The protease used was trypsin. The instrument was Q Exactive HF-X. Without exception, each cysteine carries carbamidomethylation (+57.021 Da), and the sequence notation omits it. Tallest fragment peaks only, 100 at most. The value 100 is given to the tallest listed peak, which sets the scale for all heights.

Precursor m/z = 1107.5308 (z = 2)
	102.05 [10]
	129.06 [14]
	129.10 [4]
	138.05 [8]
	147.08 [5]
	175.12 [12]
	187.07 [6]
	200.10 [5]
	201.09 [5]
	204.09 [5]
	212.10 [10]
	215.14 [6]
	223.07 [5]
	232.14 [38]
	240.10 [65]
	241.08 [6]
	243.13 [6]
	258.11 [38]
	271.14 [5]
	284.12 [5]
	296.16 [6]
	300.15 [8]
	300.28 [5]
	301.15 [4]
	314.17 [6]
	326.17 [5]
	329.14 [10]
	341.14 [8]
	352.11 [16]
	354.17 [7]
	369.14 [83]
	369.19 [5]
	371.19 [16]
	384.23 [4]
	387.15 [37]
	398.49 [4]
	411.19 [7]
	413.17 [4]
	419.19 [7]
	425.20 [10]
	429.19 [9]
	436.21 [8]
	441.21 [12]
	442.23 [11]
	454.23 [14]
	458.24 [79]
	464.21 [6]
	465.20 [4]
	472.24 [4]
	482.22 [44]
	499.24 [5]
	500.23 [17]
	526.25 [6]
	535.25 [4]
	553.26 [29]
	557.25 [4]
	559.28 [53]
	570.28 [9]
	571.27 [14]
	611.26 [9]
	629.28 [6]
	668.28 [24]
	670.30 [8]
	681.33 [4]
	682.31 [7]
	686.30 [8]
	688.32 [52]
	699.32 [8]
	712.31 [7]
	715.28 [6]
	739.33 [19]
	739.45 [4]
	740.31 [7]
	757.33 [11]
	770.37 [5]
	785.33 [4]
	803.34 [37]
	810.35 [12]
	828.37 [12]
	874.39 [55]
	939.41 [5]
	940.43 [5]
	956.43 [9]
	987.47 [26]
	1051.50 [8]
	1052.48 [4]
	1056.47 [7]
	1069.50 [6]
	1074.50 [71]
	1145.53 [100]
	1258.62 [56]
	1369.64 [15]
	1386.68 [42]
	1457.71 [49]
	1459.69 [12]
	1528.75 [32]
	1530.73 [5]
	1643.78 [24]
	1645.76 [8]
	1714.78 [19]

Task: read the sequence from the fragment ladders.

For precursor m/z 1107.5308 and charge 2+: neutral mass 2213.047 Da.

With water plus a proton (19.018) as the starting point, the y ladder from the C-terminus reads:
y1 175.12: +156.10 = R
y2 232.14: +57.02 = G
y4 458.24: +226.10 = a gap consistent with E + P
y5 559.28: +101.04 = T
y6 688.32: +129.04 = E
y7 803.34: +115.02 = D
y8 874.39: +71.05 = A
y9 987.47: +113.08 = L/I
y10 1074.50: +87.03 = S
y11 1145.53: +71.03 = A
y12 1258.62: +113.09 = L/I
y13 1386.68: +128.06 = Q
y14 1457.71: +71.03 = A
y15 1528.75: +71.04 = A
y16 1643.78: +115.03 = D
Taking the last y ion from MH+ leaves 570.27 = residues not identified by this step

Start at 1.007 (a proton) and follow the b series from the N-terminus:
b2 258.11: +257.10 = a gap consistent with A + W, or C(+57.02) + P, or E + Q
b3 387.15: +129.04 = E
b4 500.23: +113.08 = L/I
b5 571.27: +71.04 = A
b6 686.30: +115.03 = D
b7 757.33: +71.03 = A
b8 828.37: +71.04 = A
b9 956.43: +128.06 = Q
b10 1069.50: +113.07 = L/I

Sequence with mass gaps: {257.10}ELADAAQLASLADET{226.10}GR. Any L could be I.

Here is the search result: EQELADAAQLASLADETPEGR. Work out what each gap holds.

Gap 257.10 -> EQ (257.101)
Gap 226.10 -> PE (226.095)
The whole peptide comes to 2213.045 Da, against 2213.047 measured.

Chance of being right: 99%
Fragment matches: 102.05: a1+; 175.12: y1+; 187.07: internal AD; 200.10: internal AQ; 215.14: internal EL-CO; 232.14: y2+; 240.10: b2-H2O+; 241.08: b2-NH3+; 243.13: internal EL; 258.11: b2+; 271.14: internal AAQ; 284.12: internal PEG; 296.16: internal ELA-H2O; 300.15: internal LAD; 314.17: internal ELA; 329.14: internal ADAA; 369.14: b3-H2O+; 371.19: internal QEL; 384.23: internal AAQL; 387.15: b3+; 429.19: internal ELAD; 441.21: y4-NH3+; 442.23: internal QELA; 458.24: y4+; 472.24: a4+; 482.22: b4-H2O+; 500.23: b4+; 553.26: b5-H2O+; 559.28: y5+; 571.27: b5+; 668.28: b6-H2O+; 670.30: y6-H2O+; 686.30: b6+; 688.32: y6+; 739.33: b7-H2O+; 740.31: b7-NH3+; 757.33: b7+; 785.33: y7-H2O+; 803.34: y7+; 810.35: b8-H2O+; 828.37: b8+; 874.39: y8+; 939.41: b9-NH3+; 956.43: b9+; 987.47: y9+; 1051.50: b10-H2O+; 1052.48: b10-NH3+; 1069.50: b10+; 1074.50: y10+; 1145.53: y11+; 1258.62: y12+; 1369.64: y13-NH3+; 1386.68: y13+; 1457.71: y14+; 1528.75: y15+; 1643.78: y16+